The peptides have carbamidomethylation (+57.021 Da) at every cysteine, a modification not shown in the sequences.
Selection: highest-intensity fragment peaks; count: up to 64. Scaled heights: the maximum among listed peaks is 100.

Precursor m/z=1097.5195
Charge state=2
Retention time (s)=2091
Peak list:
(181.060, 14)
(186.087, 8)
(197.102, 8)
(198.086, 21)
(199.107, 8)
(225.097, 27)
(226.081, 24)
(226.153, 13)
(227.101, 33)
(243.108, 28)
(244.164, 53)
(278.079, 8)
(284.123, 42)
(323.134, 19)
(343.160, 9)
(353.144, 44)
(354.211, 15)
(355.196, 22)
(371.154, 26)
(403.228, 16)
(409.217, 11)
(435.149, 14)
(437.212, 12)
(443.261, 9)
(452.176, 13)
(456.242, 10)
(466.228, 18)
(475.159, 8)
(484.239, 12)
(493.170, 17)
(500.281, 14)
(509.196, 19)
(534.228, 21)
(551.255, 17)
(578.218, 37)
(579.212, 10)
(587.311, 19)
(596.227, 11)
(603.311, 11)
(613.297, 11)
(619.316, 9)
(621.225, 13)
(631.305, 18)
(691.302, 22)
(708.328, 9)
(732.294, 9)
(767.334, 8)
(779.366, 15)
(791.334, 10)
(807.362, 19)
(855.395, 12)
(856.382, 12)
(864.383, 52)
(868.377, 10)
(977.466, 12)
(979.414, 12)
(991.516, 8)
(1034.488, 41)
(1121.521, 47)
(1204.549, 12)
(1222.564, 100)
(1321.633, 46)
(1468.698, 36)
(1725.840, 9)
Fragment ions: 244.16 -> y2 +PK | 443.26 -> y4 +AQ | 500.28 -> y5 +G | 587.31 -> y6 +S | 807.36 -> y8 +GM(+31.99) | 864.38 -> y9 +G | 977.47 -> y10 +L | 1034.49 -> y11 +G | 1121.52 -> y12 +S | 1222.56 -> y13 +T | 1321.63 -> y14 +V | 1468.70 -> y15 +F | 1725.84 -> y18 +GSL | 243.11 -> b2 +QN | 226.15 -> y2-18 | 354.21 -> y3-18 | 355.20 -> y3-17 | 1204.55 -> y13-18 | 225.10 -> b2-18 | 226.08 -> b2-17 | 323.13 -> b3-17 | 452.18 -> b4-17 | 509.20 -> b5-17 | 596.23 -> b6-17 | 708.33 -> b7-18 | 855.40 -> b8-18 | 856.38 -> b8-17 | 199.11 -> PE-28 internal | 227.10 -> PE internal | 278.08 -> GGM(+31.99) internal | 284.12 -> PEG internal | 371.15 -> PEGS internal | 484.24 -> PEGSL internal | 631.31 -> PEGSLF internal
Interpretation: QNPEGSLFVTSGLGGM(+31.99)SGAQPK (0.90)
Modifications: dioxidation on M16 | Molecular formula: C92H148N26O34S | Precursor error: -5.8 ppm | Backbone bonds with an ion: 14 of 21 | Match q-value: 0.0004 | Source protein: Urocanate hydratase (hutU, A5FIN3) | Protein positions: 234-255 | Taxon: Flavobacterium johnsoniae | Observed mass: 2193.024 Da | Order not fixed by the main ion series: Q1-N2, P3-E4, G5-L7, G15-M16, A19-Q20, P21-K22

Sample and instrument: Material from Flavobacterium johnsoniae UW101 was analysed. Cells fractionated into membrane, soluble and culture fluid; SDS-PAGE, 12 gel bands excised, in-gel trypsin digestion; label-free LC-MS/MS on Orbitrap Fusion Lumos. Protease used: trypsin. Run on Orbitrap Fusion Lumos.